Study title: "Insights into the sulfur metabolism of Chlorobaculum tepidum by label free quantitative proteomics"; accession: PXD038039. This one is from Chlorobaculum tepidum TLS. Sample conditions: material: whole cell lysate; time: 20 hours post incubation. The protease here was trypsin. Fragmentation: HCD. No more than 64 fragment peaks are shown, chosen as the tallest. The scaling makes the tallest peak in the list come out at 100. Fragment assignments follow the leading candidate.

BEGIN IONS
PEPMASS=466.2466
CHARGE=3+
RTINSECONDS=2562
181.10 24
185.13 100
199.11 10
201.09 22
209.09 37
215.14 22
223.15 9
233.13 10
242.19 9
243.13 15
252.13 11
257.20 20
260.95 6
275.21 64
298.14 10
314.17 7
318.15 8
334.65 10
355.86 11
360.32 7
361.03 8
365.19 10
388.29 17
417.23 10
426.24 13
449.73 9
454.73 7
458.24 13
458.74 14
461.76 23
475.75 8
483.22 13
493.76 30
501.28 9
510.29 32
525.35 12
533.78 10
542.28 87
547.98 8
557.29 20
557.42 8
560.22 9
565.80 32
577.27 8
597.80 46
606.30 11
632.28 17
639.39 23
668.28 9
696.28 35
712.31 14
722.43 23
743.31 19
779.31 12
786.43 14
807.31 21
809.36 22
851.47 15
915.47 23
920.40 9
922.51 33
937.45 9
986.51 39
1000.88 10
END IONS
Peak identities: 185.13 [b2+] | 542.28 [y9++] | 275.21 [y2+] | 597.80 [y10-H2O++] | 986.51 [y8+] | 696.28 [internal PAEM[Oxidation]NH] | 922.51 [y8-CH4SO+] | 510.29 [y9-CH4SO++] | 493.76 [y8++] | 915.47 [y7+] | 461.76 [y8-CH4SO++] | 722.43 [y6-CH4SO+] | 639.39 [y5+] | 201.09 [internal AE] | 215.14 [internal IE-CO] | 257.20 [y2-H2O+] | 388.29 [y3+] | 243.13 [internal IE] | 851.47 [y7-CH4SO+] | 786.43 [y6+] | 458.74 [y7++ isotope] | 458.24 [y7++] | 426.24 [y7-CH4SO++] | 525.35 [y4+] | 365.19 [internal NHI] | 298.14 [internal EPA] | 242.19 [internal IK] | 314.17 [b3+]
Peptide call: AIEPAEM[Oxidation]NHIKK (99%)
Calculated mass: 1395.7180 Da | Error: -0.0 ppm | Share of listed intensity explained: 63% | Cleavages seen: 9 of 11 | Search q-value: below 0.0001 | Protein match: magnesium chelatase (CT1955, H2VFJ5) | Order not shown by the fragments: A1-I2